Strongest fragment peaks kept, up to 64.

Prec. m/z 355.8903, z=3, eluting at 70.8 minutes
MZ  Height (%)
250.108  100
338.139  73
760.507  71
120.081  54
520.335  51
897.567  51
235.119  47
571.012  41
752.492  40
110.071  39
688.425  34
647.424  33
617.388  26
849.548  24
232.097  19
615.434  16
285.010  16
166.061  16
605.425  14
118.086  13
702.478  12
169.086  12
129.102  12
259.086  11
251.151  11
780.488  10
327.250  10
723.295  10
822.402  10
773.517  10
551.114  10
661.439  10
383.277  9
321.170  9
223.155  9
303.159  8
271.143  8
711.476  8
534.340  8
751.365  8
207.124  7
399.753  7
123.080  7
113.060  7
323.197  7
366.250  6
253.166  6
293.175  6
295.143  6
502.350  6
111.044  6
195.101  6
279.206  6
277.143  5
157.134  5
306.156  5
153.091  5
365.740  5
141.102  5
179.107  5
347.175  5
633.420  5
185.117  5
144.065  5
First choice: APHLLRLFV - 99%
Formula: C52H84N14O10 | Mass error: -0.4 ppm | Intensity explained: 36% | Backbone bonds with an ion: 6 of 8 | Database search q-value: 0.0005 | Neutral mass: 1064.649 Da
Matched peaks: 118.086 is y1, 534.340 is y4, 647.424 is y5, 760.507 is y6, 897.567 is y7, 306.156 is b3, 688.425 is b6, 141.102 is a2, 383.277 is int(LLR), 520.335 is int(HLLR), 617.388 is int(PHLLR), 110.071 is immonium H, 120.081 is immonium F

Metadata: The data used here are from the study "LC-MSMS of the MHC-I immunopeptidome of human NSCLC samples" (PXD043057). The analysed material came from Homo sapiens. Conditions of this sample: material: lung tumor tissue; clinical group: non-small cell lung carcinoma; extract: MHC class I immunoprecipitation (W6/32), eluted peptides. Sample preparation did not include digestion with a protease. Mass spectrometer used: orbitrap.